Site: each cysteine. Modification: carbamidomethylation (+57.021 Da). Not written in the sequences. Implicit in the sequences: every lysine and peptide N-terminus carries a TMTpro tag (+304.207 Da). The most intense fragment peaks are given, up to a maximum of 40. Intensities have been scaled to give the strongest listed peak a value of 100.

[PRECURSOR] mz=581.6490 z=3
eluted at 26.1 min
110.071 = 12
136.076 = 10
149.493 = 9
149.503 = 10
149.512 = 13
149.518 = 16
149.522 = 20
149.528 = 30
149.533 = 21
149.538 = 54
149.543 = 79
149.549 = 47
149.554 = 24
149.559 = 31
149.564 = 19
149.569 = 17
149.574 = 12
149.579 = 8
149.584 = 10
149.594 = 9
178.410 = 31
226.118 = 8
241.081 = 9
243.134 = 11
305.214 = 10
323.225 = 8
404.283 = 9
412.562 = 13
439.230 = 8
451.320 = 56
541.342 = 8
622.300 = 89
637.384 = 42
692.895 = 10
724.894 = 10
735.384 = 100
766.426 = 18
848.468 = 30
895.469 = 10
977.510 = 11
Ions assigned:
451.320: y1 +K
637.384: y3 +GE
766.426: y4 +E
895.469: y5 +E
622.300: b3 +SDD
735.384: b4 +I
848.468: b5 +L
977.510: b6 +E
439.230: y5-H2O²⁺
305.214: cleaved tag
Candidate peptides: {"SDDILEEGEK": 0.99}
Elemental formula: C62[13C]14H125N13[15N]4O28 | Monoisotopic mass: 1741.9231 Da | Explained intensity: 40% | Bonds covered: 6 of 9 | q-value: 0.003 | Source protein: tRNA (guanine(27)-N(2))-dimethyltransferase (TRMT1L, Q7Z2T5) | Residues: 337-346 | Order taken from the database: S1-D3, G8-E9

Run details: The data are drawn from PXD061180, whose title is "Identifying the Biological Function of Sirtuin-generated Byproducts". In terms of species, the sample is from Homo sapiens. Sample conditions: strain: HCT116; material: cell lysate; extract: soluble fraction after 48-58 °C heat gradient; multiplexed treatments: water control, O-acetyl-ADP-ribose, ADP-ribose, nicotinamide, NAD, AMP (1 mM each). The sample was digested using trypsin. The peptide ions were fragmented by HCD; the mass spectrometer was Orbitrap Fusion Lumos.